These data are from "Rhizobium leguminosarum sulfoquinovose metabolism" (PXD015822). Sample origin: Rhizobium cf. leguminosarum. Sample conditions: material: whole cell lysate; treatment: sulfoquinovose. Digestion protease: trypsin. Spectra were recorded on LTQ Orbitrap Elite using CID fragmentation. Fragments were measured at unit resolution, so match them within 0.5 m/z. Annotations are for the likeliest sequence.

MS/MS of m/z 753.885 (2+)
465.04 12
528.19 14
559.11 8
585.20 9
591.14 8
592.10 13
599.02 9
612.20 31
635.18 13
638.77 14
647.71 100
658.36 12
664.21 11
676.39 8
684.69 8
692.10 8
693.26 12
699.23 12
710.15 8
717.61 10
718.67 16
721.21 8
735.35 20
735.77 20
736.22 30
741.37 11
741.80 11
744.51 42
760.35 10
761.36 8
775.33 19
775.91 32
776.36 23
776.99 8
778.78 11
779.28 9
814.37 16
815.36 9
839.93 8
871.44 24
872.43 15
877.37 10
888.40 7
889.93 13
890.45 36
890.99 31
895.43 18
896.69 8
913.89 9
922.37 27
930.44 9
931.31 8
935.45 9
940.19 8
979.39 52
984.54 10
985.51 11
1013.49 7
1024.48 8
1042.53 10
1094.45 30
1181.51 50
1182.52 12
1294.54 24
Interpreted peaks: 465.04 y4; 612.20 y5 +F; 922.37 y8 +PNV; 979.39 y9 +G; 1094.45 y10 +D; 1181.51 y11 +S; 591.14 y11++; 1294.54 y12 +L; 647.71 y12++; 528.19 b5; 585.20 b6 +G; 895.43 b9 +PNV; 1042.53 b10 +F; 693.26 y6-H2O; 664.21 b7-H2O; 779.28 b8-NH3; 877.37 b9-H2O; 1024.48 b10-H2O; 744.51 prec-H2O++
Ranking:
* VILSDGPNVFTGC(cam)K 99%
PTMs: carbamidomethylation on C13; Chemical formula: C66H107N17O21S; Monoisotopic mass: 1505.7548 Da; Intensity explained: 44%; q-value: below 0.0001; Residues the ladder does not order: V1-I2, P7-V9, T11-K14